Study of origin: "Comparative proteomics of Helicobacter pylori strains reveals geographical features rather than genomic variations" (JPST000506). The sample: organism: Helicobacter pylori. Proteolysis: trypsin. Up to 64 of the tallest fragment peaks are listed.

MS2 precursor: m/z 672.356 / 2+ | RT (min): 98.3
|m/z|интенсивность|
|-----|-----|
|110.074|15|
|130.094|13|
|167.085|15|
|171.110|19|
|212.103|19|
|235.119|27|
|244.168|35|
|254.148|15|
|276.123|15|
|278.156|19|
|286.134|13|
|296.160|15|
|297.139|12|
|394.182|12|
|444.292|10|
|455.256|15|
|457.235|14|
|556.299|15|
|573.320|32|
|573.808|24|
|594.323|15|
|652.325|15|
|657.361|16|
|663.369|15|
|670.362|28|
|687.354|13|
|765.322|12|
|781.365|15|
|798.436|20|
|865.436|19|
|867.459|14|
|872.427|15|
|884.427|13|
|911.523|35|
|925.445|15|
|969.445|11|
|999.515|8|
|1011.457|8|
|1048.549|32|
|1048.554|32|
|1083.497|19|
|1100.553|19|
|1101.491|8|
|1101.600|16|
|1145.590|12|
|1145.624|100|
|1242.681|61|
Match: TPPHLQNTPNPK
Confidence: high, 98%
Mods: none | Theoretical neutral mass: 1342.6993 Da | Matched intensity: 31% | Bonds covered: 7 of 11 | Order taken from the database: H4-Q6, P9-N10, P11-K12
Fragment matches: y2 at 244.168; y4 at 455.256; y5 at 556.299; y6 at 670.362; y9 at 1048.554; y10 at 1145.590; y11 at 1242.681; b3 at 296.160; b10 at 1100.553; b8-NH3 at 872.427; a2 at 171.110; int. PPHLQN at 687.354; immonium H at 110.074